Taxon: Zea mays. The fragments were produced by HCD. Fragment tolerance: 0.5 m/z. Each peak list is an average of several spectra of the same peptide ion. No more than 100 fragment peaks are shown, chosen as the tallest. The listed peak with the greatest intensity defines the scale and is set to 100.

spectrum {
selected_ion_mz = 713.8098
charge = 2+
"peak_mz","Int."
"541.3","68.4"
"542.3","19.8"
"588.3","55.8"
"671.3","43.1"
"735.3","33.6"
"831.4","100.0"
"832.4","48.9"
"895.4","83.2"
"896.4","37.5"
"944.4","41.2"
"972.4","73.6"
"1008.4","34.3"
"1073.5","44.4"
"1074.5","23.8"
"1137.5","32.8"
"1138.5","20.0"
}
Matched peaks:
y6	588.3
y7	735.3
y8	895.4
y8+i	896.4
y9	1008.4
y10	1137.5
y10+i	1138.5
Match: C(cam)EEIC(cam)M(ox)SGGLVR
Certainty: strong, 90%
Molecular formula: C55H95N17O21S3 | Intensity explained: 39%